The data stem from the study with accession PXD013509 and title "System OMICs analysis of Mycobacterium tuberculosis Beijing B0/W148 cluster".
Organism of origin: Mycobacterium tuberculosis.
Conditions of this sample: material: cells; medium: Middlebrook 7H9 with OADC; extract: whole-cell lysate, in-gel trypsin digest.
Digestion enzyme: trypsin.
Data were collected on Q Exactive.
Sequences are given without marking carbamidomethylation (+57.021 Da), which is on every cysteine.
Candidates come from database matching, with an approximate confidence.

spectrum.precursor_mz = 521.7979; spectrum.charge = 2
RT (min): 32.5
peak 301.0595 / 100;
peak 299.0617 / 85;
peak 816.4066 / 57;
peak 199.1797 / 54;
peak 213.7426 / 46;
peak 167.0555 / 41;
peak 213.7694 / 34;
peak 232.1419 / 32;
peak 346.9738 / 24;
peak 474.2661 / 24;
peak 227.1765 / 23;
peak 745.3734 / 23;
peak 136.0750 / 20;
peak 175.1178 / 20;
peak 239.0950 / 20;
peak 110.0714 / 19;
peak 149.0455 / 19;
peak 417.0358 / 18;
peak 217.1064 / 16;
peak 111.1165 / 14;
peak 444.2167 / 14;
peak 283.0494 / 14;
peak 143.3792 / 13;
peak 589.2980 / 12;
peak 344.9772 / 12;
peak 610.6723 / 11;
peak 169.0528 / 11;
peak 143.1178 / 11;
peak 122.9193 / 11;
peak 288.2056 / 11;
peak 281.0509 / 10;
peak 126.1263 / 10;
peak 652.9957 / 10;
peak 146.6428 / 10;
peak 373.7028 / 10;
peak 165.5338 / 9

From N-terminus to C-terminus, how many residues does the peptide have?
The peptide has 10 residues.

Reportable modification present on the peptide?
Negative.

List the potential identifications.
ILAGVDGEIR (very high, 99%)

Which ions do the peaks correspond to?
175.1178 -> y1, 199.1797 -> a2, 227.1765 -> b2, 288.2056 -> y2, 474.2661 -> y4, 589.2980 -> y5, 745.3734 -> y7, 816.4066 -> y8

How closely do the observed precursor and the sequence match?
The calculated m/z equals 521.7982; accordingly, the error equals -0.6 ppm.

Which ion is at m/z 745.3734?
Identity of m/z 745.3734: y7 - the last 7 residues (GVDGEIR), charge 1+.